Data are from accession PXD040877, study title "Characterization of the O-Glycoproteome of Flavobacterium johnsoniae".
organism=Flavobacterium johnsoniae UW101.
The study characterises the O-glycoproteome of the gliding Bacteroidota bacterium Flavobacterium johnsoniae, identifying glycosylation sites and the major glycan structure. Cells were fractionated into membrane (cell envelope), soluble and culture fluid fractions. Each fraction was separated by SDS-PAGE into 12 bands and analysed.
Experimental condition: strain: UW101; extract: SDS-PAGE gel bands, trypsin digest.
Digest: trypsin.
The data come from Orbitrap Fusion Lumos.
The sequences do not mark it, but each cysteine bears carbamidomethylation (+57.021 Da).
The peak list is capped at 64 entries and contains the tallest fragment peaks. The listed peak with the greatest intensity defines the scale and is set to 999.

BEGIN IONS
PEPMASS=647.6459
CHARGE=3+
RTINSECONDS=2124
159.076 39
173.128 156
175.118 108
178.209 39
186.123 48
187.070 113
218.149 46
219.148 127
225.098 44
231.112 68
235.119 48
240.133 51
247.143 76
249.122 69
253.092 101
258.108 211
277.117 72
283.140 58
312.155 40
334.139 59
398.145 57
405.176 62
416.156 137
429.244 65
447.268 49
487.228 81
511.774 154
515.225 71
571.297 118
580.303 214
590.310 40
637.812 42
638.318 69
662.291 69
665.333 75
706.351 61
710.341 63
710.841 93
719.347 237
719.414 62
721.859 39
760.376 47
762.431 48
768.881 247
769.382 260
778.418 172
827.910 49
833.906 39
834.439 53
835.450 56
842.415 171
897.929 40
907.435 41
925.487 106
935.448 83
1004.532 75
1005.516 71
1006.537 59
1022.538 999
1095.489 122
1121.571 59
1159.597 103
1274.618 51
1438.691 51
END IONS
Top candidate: AGEFVYDHPFLW(+31.99)GSKR
Posterior probability: 90%
Competing matches: none in contention
Backbone bonds with an ion: 12 of 15; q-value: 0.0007; Source protein: cytochrome-c oxidase (Fjoh_2537, A5FGW0); Taxon: Flavobacterium johnsoniae; Observed mass: 1939.916 Da; Stretches of unproven order: G2-E3, G13-K15
Fragment ions:
175.12,y1+
447.27,y4+
665.33,y5+
778.42,y6+
925.49,y7+
1022.54,y8+
511.77,y8++
1159.60,y9+
580.30,y9++
1274.62,y10+
637.81,y10++
719.35,y11++
768.88,y12++
842.42,y13++
935.45,y15++
258.11,b3+
405.18,b4+
1004.53,y8-H2O+
1005.52,y8-NH3+
571.30,y9-H2O++
710.34,y11-H2O++
710.84,y11-NH3++
833.91,y13-NH3++
897.93,y14-H2O++
159.08,int(GE-CO)
187.07,int(GE)
219.15,int(FV-CO)
225.10,int(DH-CO)
235.12,int(HP)
247.14,int(FV)
249.12,int(EF-CO)
253.09,int(DH)
277.12,int(EF)
334.14,int(GEF)
416.16,int(YDH)
515.23,int(VYDH)
769.38,y12++ iso1